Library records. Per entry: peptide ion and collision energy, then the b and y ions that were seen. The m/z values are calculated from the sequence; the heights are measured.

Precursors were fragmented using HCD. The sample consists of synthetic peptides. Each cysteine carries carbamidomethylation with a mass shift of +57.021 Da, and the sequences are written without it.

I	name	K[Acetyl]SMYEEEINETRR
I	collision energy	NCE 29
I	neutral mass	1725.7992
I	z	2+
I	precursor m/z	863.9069
175.119/1000 y1
258.145/550 b2
389.185/720 b3
432.268/380 y3
459.244/310 y7^2+
523.765/540 y8^2+
552.249/130 b4
588.286/110 y9^2+
669.818/170 y10^2+
675.353/110 y5
735.338/680 y11^2+
778.854/320 y12^2+
788.437/470 y6
810.334/90 b6
917.480/300 y7
939.376/290 b7
1046.522/180 y8
1052.460/90 b8
1552.695/450 b12

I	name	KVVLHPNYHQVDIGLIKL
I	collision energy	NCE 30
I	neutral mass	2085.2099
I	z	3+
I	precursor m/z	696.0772
132.102/57 y1
228.171/57 b2
260.197/830 y2
327.239/57 b3
373.281/132 y3
440.323/113 b4
543.386/76 y5
544.804/151 b9^2+
568.345/57 y10^2+
577.382/340 b5
608.833/264 b10^2+
649.877/38 y11^2+
656.471/132 y6
658.367/245 b11^2+
715.881/510 b12^2+
755.425/396 y13^2+
771.497/94 y7
772.423/132 b13^2+
788.478/38 b7
800.933/1000 b14^2+
823.954/189 y14^2+
857.475/736 b15^2+
870.566/113 y8
880.496/113 y15^2+
914.017/245 b16^2+
930.031/226 y16^2+
951.541/76 b8
979.565/132 y17^2+
998.624/94 y9
1088.600/94 b9

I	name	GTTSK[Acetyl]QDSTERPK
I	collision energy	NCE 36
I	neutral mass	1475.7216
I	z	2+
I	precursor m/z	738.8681
159.076/40 b2
244.166/150 y2
359.198/30 y6^2+
400.267/210 y3
529.309/40 y4
565.794/200 y9^2+
609.310/250 y10^2+
630.357/160 y5
659.833/140 y11^2+
717.389/670 y6
832.416/850 y7
960.474/1000 y8
1130.580/380 y9
1217.612/390 y10
1233.571/50 b11
1318.660/110 y11

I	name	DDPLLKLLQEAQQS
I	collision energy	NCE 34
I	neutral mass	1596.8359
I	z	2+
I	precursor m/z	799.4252
106.050/90 y1
231.061/135 b2
234.108/1000 y2
328.114/989 b3
362.167/225 y3
433.204/101 y4
441.198/832 b4
518.805/56 b9^2+
554.282/730 b5
562.247/56 y5
583.327/180 b10^2+
618.845/56 b11^2+
682.377/90 b6
682.875/22 b12^2+
684.398/67 y12^2+
690.305/112 y6
746.904/56 b13^2+
795.461/438 b7
803.389/22 y7
908.545/315 b8
916.473/11 y8
1036.604/135 b9
1044.568/124 y9
1157.652/56 y10
1165.646/101 b10
1236.683/146 b11
1364.742/56 b12

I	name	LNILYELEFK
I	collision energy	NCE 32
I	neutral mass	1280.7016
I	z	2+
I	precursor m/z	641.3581
147.113/40 y1
228.134/1000 b2
294.181/200 y2
341.218/260 b3
423.224/80 y3
454.302/10 b4
536.308/140 y4
665.350/150 y5
828.414/630 y6
941.498/560 y7
1054.582/290 y8
1168.625/90 y9

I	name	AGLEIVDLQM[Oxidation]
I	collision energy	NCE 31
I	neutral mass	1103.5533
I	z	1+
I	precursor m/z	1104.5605
166.053/90 y1
242.150/440 b3
294.112/460 y2
371.193/1000 b4
407.196/200 y3
484.277/720 b5
522.223/150 y4
583.345/310 b6
621.291/160 y5
698.372/560 b7
811.456/160 b8

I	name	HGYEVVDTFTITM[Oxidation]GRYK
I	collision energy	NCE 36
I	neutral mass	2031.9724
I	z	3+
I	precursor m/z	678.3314
147.113/80 y1
195.088/320 b2
310.176/60 y2
335.671/20 y5^2+
343.169/90 b6^2+
358.151/160 b3
386.195/130 y6^2+
400.682/50 b7^2+
442.737/20 y7^2+
451.206/70 b8^2+
466.277/10 y3
487.194/470 b4
493.260/100 y8^2+
523.299/280 y4
575.264/100 b10^2+
586.262/1000 b5
617.318/10 y10^2+
670.334/230 y5
682.330/10 b12^2+
685.330/540 b6
724.366/20 y12^2+
771.382/700 y6
800.357/710 b7
884.466/340 y7
901.405/400 b8
985.514/280 y8
1048.473/100 b9
1149.521/80 b10
1233.630/20 y10
1348.657/20 y11

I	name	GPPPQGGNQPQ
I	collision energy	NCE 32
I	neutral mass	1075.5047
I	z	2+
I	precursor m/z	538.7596
147.076/190 y1
155.081/160 b2
244.129/1000 y2
252.134/60 b3
349.187/40 b4
477.246/100 b5
534.267/30 b6
591.289/20 b7
705.331/50 b8
833.390/170 b9
922.438/50 y9

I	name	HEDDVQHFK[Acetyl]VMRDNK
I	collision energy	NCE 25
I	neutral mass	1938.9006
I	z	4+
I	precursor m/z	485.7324
147.113/40 y1
261.156/300 y2
267.109/50 b2
382.136/20 b3
406.213/60 y9^3+
431.178/80 b7^2+
466.753/50 y7^2+
481.922/170 y11^3+
497.163/230 b4
504.712/20 b8^2+
520.265/30 y12^3+
540.287/180 y8^2+
558.607/50 y13^3+
560.591/1000 b13^3+
589.765/50 b9^2+
596.231/100 b5
598.606/110 b14^3+
601.621/70 y14^3+
608.816/310 y9^2+
639.299/20 b10^2+
672.846/40 y10^2+
724.290/90 b6
762.393/20 y6

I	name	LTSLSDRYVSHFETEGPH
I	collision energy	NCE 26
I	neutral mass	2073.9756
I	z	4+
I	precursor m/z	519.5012
156.077/120 y1
215.139/120 b2
253.130/20 y2
310.151/30 y3
477.209/30 y8^2+
486.897/10 y12^3+
512.588/30 b13^3+
520.725/20 y9^2+
540.241/30 y5
554.250/40 y14^3+
591.945/60 y15^3+
620.955/1000 y16^3+
654.638/700 y17^3+
669.284/40 y6
816.352/50 y7
830.871/20 y14^2+

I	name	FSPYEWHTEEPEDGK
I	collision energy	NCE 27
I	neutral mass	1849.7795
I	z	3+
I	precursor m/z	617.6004
147.113/24 y1
204.134/165 y2
235.108/282 b2
319.161/47 y3
521.228/24 y9^2+
545.257/141 y5
614.267/47 y10^2+
674.299/35 y6
678.789/94 y11^2+
760.320/212 y12^2+
803.342/47 y7
808.847/1000 y13^2+
852.363/141 y14^2+
904.389/129 y8
1041.448/59 y9
1227.528/47 y10
1356.570/12 y11

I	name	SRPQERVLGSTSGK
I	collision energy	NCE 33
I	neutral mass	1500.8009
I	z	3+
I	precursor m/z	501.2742
147.113/273 y1
204.134/364 y2
244.140/182 b2
291.166/182 y3
377.701/182 b6^2+
512.288/91 b9^2+
536.267/182 y6
555.804/182 b10^2+
606.328/273 b11^2+
629.841/636 y12^2+
649.352/91 y7
649.844/455 b12^2+
678.355/1000 b13^2+

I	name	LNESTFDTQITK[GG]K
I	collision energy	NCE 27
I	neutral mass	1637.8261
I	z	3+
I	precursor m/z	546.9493
147.113/140 y1
228.134/390 b2
302.195/60 y4^2+
357.177/180 b3
389.251/350 y2
416.748/40 y6^2+
444.209/60 b4
474.261/50 y7^2+
490.298/790 y3
545.257/40 b5
547.796/220 y8^2+
598.320/90 y9^2+
603.382/1000 y4
641.836/90 y10^2+
692.325/80 b6
706.357/230 y11^2+
731.441/210 y5
807.352/230 b7
832.489/160 y6
908.400/40 b8
947.516/140 y7
1036.458/80 b9
1094.584/70 y8